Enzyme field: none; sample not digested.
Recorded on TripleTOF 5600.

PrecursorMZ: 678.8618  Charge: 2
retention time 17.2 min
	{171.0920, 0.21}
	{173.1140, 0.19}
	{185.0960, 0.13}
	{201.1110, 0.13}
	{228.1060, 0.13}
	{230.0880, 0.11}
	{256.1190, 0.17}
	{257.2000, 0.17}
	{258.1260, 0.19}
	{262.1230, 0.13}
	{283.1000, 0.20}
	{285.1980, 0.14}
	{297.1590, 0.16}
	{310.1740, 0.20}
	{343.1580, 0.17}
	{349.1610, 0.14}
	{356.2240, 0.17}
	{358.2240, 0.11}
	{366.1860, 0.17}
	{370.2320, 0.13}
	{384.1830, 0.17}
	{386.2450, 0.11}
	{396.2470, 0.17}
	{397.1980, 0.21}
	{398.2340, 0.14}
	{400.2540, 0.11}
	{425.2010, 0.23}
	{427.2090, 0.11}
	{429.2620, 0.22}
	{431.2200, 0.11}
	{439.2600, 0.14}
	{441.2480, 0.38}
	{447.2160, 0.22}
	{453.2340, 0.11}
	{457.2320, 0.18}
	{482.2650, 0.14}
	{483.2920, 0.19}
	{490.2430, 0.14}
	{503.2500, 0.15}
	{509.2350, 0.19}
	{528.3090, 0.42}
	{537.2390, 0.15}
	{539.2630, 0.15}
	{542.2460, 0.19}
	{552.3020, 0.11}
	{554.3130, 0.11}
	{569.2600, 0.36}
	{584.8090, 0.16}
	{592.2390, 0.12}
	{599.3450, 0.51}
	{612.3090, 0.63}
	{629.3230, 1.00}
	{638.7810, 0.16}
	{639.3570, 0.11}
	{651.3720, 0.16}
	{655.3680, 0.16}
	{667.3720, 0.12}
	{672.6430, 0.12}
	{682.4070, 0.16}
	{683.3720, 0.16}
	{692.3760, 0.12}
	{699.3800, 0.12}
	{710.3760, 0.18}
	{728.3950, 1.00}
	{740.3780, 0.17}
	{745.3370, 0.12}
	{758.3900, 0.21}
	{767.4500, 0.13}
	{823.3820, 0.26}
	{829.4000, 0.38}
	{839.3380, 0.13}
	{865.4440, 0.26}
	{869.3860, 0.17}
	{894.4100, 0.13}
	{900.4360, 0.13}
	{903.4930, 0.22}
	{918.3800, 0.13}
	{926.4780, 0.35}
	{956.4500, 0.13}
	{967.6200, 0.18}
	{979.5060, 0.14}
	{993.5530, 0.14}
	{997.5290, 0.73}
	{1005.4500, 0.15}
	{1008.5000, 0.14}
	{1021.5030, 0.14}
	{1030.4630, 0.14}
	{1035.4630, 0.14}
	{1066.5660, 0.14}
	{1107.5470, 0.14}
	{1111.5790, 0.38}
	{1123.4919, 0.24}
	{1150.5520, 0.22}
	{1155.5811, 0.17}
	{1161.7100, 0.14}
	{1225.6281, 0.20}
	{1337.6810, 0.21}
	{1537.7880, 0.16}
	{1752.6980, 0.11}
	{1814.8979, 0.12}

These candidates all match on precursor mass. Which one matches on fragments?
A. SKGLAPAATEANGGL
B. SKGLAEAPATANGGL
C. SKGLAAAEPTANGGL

The answer is C.

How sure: 99%
Identified fragments: y5 (431.2200), y7 (629.3230), y9 (829.4000), y10 (900.4360), b4 (386.2450), b6 (528.3090), b7 (599.3450), b8 (728.3950), b10 (926.4780), b11 (997.5290), b12 (1111.5790), b13²⁺ (584.8090), b14 (1225.6281), y4-NH3 (343.1580), y7-NH3 (612.3090), y12-H2O (1066.5660), b5-H2O (439.2600), b8-H2O (710.3760), b11-H2O (979.5060)